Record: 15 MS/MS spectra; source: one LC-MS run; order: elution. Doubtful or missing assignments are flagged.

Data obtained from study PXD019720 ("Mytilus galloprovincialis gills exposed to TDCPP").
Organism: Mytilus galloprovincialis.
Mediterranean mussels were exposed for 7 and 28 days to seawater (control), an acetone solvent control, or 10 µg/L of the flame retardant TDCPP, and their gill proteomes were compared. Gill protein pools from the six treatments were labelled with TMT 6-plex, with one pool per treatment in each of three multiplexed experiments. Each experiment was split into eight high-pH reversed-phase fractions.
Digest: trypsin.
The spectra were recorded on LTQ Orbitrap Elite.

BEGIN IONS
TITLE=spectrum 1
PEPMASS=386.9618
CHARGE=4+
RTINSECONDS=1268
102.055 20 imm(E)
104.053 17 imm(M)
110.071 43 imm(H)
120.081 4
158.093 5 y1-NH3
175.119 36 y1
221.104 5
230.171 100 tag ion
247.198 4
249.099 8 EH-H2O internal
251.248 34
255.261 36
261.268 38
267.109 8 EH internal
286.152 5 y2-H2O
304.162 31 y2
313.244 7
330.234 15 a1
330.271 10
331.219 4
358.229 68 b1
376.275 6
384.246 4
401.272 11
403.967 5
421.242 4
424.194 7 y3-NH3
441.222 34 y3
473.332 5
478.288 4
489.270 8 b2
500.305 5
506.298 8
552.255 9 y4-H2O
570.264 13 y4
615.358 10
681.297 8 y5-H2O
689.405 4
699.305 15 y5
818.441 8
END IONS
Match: [+229.1629]-QMK[+229.1629]EEHER
Posterior probability: 0.99
Calculated monoisotopic mass: 1543.8183 Da | Precursor mass error: -0.1 ppm | Intensity explained: 68% | Precursor neutral mass: 1543.818 Da

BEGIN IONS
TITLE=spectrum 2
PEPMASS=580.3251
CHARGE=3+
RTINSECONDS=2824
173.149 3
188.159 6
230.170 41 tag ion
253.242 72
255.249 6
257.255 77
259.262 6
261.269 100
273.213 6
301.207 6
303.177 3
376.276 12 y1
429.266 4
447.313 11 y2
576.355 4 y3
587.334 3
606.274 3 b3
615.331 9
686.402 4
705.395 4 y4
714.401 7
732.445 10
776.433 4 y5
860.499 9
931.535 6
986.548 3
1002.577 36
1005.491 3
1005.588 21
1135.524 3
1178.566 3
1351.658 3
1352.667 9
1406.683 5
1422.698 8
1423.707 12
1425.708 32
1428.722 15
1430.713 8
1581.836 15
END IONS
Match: [+229.1629]-SEC[+57.0215]K[+229.1629]AEEAK[+229.1629]
Posterior probability: 0.90
Calculated monoisotopic mass: 1737.9540 Da | Precursor mass error: -0.3 ppm | Intensity explained: 13% | Precursor neutral mass: 1737.953 Da

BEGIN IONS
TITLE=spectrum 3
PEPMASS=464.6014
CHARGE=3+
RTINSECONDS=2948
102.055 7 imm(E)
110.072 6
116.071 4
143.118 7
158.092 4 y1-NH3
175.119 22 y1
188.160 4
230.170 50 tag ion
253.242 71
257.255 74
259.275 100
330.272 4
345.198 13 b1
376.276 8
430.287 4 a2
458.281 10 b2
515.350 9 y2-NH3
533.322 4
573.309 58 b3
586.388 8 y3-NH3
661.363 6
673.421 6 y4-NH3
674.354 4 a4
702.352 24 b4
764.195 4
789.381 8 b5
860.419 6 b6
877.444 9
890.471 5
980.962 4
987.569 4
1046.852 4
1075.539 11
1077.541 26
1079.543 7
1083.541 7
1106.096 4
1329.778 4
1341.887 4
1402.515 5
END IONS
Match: [+229.1629]-DLDESAK[+229.1629]R
Posterior probability: 0.95
Calculated monoisotopic mass: 1390.7822 Da | Precursor mass error: +0.1 ppm | Intensity explained: 38% | Precursor neutral mass: 1390.782 Da

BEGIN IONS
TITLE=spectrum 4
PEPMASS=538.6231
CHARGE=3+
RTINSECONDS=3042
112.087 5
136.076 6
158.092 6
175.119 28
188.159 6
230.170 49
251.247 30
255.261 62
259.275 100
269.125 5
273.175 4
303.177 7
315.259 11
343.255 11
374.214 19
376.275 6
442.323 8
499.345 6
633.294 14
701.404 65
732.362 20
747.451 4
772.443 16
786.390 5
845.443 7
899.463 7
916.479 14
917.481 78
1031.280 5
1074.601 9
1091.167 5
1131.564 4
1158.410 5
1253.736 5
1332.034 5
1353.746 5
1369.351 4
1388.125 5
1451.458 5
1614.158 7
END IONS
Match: not identified
Precursor neutral mass: 1612.847 Da

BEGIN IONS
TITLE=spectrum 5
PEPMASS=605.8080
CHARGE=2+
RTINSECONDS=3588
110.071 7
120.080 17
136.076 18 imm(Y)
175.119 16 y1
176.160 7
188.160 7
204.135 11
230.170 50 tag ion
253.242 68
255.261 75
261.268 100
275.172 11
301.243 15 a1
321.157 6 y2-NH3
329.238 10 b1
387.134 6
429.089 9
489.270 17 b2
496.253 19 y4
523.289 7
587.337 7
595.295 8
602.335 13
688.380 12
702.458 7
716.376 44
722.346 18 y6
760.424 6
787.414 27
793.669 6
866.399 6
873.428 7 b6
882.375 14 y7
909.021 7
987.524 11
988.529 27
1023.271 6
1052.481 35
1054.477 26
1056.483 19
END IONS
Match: [+229.1629]-VC[+57.0215]PETGYR
Posterior probability: 0.75
Competing matches: another sequence or form [0.25]
Precursor neutral mass: 1209.601 Da

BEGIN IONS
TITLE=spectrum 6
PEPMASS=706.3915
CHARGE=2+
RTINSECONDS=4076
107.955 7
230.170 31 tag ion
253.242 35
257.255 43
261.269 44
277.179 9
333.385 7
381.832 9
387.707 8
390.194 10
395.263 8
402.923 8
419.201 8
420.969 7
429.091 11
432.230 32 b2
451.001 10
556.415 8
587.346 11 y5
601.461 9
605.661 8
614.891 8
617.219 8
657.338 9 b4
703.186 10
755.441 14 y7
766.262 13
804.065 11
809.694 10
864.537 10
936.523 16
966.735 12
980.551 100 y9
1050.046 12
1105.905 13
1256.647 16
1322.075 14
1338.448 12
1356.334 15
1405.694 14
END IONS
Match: [+229.1629]-SDPQPAITTPR
Posterior probability: 0.40
Competing matches: another sequence or form [0.60]
Precursor neutral mass: 1410.768 Da

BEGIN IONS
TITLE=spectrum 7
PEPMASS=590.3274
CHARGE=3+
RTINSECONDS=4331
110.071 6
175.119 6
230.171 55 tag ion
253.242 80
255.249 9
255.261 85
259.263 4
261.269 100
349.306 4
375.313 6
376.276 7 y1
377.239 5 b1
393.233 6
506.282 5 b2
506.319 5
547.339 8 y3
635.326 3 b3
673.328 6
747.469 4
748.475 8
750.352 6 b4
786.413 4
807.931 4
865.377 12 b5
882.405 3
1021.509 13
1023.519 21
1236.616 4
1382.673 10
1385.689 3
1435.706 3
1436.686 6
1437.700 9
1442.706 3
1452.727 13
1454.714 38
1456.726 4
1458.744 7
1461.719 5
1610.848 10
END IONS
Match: [+229.1629]-FEEDDK[+229.1629]GNK[+229.1629]
Posterior probability: 0.90
Calculated monoisotopic mass: 1767.9612 Da | Precursor mass error: -0.4 ppm | Intensity explained: 17% | Precursor neutral mass: 1767.960 Da

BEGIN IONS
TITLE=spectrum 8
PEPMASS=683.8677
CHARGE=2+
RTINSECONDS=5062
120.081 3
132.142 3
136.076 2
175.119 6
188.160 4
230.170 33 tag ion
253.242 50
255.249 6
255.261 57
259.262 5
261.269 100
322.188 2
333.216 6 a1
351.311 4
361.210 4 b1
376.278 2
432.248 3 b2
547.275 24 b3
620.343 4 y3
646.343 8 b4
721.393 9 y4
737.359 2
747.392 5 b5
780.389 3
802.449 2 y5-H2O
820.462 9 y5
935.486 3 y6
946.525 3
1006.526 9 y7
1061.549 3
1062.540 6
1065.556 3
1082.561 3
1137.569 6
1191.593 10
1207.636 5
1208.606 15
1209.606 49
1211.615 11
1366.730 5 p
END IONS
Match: [+229.1629]-MADVTK[+229.1629]DE
Posterior probability: 0.85
Competing matches: another sequence or form [0.15]
Calculated monoisotopic mass: 1365.7216 Da | Precursor mass error: -0.5 ppm | Intensity explained: 26% | Precursor neutral mass: 1365.721 Da

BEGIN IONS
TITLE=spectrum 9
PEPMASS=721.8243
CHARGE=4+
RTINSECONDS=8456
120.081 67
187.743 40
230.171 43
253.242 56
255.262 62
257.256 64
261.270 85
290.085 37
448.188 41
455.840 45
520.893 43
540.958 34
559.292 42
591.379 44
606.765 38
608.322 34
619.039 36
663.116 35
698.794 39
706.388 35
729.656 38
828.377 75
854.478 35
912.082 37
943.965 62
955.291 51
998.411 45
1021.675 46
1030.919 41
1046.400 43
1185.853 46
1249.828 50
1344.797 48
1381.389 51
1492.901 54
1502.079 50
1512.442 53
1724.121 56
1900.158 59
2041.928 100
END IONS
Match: not identified
Precursor neutral mass: 2883.268 Da

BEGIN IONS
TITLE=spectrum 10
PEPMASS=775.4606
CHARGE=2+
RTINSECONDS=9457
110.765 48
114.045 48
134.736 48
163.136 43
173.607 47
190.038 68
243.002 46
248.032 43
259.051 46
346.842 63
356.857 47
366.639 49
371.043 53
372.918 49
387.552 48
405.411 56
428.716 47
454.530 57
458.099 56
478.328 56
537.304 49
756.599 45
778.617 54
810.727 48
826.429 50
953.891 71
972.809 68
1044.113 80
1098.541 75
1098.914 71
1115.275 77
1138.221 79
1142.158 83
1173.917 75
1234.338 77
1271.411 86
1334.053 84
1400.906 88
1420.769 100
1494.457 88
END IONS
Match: no reliable match
Precursor neutral mass: 1548.907 Da

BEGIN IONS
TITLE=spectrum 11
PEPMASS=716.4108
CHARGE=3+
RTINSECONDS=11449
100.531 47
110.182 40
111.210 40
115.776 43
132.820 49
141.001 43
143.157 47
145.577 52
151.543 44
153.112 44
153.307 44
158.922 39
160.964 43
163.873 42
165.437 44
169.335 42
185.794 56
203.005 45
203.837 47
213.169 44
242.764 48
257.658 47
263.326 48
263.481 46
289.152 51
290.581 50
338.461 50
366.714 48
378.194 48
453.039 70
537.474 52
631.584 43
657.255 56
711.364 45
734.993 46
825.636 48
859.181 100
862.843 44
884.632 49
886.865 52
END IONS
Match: no peptide assigned
Precursor neutral mass: 2146.211 Da

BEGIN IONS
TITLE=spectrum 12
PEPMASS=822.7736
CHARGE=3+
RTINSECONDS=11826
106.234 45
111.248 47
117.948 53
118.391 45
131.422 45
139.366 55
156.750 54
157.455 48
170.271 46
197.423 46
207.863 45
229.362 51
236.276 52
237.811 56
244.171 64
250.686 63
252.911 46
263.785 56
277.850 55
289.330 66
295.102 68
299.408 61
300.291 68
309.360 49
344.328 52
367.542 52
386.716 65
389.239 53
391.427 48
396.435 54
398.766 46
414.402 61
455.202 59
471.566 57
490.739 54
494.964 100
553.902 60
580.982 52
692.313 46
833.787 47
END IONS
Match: no confident match
Precursor neutral mass: 2465.299 Da

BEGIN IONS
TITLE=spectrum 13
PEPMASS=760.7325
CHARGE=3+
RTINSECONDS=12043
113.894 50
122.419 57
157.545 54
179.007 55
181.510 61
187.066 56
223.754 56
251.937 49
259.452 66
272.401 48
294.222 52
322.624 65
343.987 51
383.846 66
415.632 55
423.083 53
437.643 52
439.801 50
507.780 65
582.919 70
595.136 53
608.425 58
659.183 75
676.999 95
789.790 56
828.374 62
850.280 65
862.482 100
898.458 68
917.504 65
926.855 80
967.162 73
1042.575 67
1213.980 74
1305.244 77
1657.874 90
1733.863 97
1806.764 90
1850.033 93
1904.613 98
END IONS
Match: not identified
Precursor neutral mass: 2279.176 Da

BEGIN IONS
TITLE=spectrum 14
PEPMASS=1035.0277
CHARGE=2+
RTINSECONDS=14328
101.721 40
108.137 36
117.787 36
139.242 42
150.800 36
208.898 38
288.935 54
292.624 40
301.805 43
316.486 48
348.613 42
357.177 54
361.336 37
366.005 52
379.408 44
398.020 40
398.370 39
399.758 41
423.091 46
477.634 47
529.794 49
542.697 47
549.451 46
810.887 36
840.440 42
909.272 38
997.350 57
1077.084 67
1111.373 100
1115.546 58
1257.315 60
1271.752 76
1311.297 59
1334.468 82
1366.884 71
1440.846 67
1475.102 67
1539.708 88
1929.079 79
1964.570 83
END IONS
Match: none found
Precursor neutral mass: 2068.041 Da

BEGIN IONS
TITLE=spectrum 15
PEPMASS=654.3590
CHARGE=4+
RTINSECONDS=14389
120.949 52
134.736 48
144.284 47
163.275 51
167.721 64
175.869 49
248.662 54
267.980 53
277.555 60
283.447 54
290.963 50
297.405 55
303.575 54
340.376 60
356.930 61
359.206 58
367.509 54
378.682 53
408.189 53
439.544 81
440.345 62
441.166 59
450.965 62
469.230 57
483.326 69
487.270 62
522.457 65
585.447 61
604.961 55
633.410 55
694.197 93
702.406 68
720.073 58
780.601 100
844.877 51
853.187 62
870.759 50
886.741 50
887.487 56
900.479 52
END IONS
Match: no peptide assigned
Precursor neutral mass: 2613.407 Da